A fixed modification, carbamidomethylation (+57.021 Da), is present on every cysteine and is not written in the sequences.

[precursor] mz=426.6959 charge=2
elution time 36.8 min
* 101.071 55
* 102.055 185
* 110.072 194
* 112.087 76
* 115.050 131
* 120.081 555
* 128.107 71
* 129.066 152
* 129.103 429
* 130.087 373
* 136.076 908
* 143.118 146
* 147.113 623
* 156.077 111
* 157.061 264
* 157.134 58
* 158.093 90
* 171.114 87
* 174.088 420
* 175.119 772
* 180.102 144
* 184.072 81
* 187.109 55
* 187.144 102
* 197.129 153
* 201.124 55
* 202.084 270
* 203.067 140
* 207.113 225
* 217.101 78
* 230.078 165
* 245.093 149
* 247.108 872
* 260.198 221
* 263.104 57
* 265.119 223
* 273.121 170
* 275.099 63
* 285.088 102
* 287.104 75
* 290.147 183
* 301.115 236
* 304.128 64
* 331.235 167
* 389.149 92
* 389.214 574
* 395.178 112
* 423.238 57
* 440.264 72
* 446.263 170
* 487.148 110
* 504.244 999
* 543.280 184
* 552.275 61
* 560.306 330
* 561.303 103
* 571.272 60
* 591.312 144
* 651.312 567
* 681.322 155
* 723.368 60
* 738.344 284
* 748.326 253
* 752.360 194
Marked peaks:
175.119 y(1) +R
290.147 y(2) +D
389.214 y(3) +V
504.244 y(4) +D
651.312 y(5) +F
738.344 y(6) +S
202.084 b(2) +NS
158.093 y(1)-NH3
273.121 y(2)-NH3
184.072 b(2)-H2O
174.088 a(2)
112.087 imm(R-NH3)
120.081 imm(F)
Possible peptides:
  NSFDVDR [99%]
Mods: none
Formula: C35H53N11O14
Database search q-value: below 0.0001
Source protein: Hemocytin (P98092)
Species: Bombyx mori
Residues whose order the peaks leave open: none

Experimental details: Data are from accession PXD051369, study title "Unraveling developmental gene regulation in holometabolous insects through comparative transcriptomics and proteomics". The sample was taken from Bombyx mori. Recorded for this sample: material: whole animal; time: pupa, day 3 post-pupation; stage: pupa. Proteolytic enzyme: trypsin. Data were collected with HCD fragmentation on Orbitrap Exploris 480.